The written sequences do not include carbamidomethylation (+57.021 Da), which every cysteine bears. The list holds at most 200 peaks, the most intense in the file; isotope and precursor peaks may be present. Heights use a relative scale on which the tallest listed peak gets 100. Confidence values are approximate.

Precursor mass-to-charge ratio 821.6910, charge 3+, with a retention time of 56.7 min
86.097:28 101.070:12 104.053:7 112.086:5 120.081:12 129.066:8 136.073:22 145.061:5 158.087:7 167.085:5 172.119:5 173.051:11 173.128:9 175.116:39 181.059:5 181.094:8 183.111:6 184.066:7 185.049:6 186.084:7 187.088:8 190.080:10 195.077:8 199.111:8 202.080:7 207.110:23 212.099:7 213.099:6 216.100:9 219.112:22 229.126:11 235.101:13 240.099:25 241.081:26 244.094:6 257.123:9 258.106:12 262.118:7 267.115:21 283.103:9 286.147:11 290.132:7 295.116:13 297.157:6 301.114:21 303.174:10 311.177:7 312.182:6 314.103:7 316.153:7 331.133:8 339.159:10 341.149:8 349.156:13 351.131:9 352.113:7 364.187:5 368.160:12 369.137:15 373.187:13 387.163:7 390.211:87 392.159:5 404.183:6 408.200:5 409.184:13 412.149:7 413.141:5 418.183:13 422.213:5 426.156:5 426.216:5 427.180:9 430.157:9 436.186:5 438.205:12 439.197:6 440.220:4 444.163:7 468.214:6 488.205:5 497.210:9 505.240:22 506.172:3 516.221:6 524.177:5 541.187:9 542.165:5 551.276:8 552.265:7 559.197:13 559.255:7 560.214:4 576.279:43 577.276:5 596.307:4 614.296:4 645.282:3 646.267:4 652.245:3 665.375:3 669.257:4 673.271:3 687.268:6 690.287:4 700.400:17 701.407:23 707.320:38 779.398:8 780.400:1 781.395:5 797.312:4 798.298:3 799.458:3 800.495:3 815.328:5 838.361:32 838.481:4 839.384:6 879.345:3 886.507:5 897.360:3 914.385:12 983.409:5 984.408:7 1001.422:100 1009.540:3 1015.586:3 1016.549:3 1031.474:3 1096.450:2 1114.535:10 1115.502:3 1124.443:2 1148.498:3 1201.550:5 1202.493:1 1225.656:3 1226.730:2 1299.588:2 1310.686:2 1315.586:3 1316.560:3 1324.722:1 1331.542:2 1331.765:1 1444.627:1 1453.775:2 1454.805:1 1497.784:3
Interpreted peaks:
| m/z | ion |
|---|---|
| 86.10 | Imm-L/I |
| 101.07 | Imm-Q |
| 104.05 | Imm-M |
| 112.09 | Imm-R-NH3 |
| 120.08 | Imm-F |
| 129.07 | internal-GA |
| 136.07 | Imm-Y |
| 145.06 | a2 |
| 158.09 | y1-NH3 |
| 173.05 | b2 |
| 175.12 | y1 |
| 202.08 | internal-NS |
| 216.10 | internal-SGA |
| 229.13 | y2-NH3 |
| 240.10 | internal-QE-H2O |
| 257.12 | internal-QQ |
| 258.11 | internal-QE |
| 262.12 | internal-FN |
| 267.12 | internal-YM-CO |
| 283.10 | b3-H2O |
| 286.15 | y3-NH3 |
| 295.12 | internal-YM |
| 301.11 | b3 |
| 303.17 | y3 |
| 349.16 | internal-SFN |
| 364.19 | internal-SIY |
| 373.19 | y4-NH3 |
| 390.21 | y4 |
| 408.20 | internal-IYM |
| 412.15 | b4-H2O |
| 413.14 | b4-NH3 |
| 426.16 | internal-YMM |
| 430.16 | b4 |
| 436.19 | internal-SFNS |
| 488.21 | y5-NH3 |
| 505.24 | y5 |
| 541.19 | b5-H2O |
| 542.17 | b5-NH3 |
| 559.20 | b5 |
| 559.26 | y6-NH3 |
| 576.28 | y6 |
| 577.28 | y6+i |
| 669.26 | b6-H2O |
| 687.27 | b6 |
| 690.29 | y7-NH3 |
| 707.32 | y7 |
| 797.31 | b7-H2O |
| 798.30 | b7-NH3 |
| 815.33 | b7 |
| 838.36 | y8 |
| 897.36 | b8-NH3 |
| 914.39 | b8 |
| 983.41 | b9-H2O |
| 984.41 | b9-NH3 |
| 1001.42 | b9 |
| 1114.54 | y10 |
| 1148.50 | b10 |
| 1201.55 | y11 |
| 1315.59 | y12 |
| 1331.54 | b12-H2O |
| 1444.63 | b13-H2O |
Peptide candidates:
1. DGQEEQQVSFNSIYMMADSGAR, probability 0.99
Mods: none
Formula: C101H155N29O39S2
Error: +1.4 ppm
Share of listed intensity explained: 59%
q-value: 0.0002
Observed mass: 2462.051 Da
Residues the ladder does not order: D1-G2, I13-Y14, G20-A21

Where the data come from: Phosphoproteomic-style LC-MS/MS runs of what is probably Klebsiella pneumoniae, with peptides enriched by hydroxy acid-modified metal oxide chromatography (HAMMOC). Runs include enriched samples, a precipitate fraction and a magA-labelled sample set, each in duplicate. The peptides come from proteins digested with trypsin.